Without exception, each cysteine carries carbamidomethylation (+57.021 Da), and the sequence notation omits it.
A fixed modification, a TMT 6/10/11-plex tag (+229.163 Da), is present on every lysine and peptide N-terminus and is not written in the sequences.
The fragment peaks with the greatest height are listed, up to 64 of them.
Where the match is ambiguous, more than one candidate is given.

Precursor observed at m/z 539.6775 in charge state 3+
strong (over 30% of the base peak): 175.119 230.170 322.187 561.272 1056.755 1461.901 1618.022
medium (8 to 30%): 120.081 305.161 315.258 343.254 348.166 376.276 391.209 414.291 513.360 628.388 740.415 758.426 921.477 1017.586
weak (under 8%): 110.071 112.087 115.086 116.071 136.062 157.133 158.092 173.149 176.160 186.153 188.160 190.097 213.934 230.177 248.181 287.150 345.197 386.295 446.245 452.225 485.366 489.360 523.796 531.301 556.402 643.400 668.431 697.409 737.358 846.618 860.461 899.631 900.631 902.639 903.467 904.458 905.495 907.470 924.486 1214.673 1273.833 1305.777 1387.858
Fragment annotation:
376.276 y1 +K
489.360 y2 +L
846.618 y3 +K
1056.755 y5 +PL
345.197 b1 +D
446.245 b2 +T
561.272 b3 +D
230.170 whole tag
Peptide: DTDPLKLK, very high, 98%
Modified residues: only the fixed ones
Precursor mass error: -0.7 ppm
Explained intensity: 22%
Cleavages seen: 6 of 7
Neutral mass: 1616.011 Da
Residues the ladder does not order: P4-L5

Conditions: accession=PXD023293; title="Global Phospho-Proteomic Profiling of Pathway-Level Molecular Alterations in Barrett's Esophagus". Sample: Homo sapiens. Sample details: material: esophageal biopsy; multiplexed: Barrett's esophagus, paired adjacent normal and non-Barrett's control biopsies. Protein digestion was performed with trypsin. The mass spectrometer used for acquisition was Q Exactive HF-X. Note that fragments of known charge are reported as if singly charged.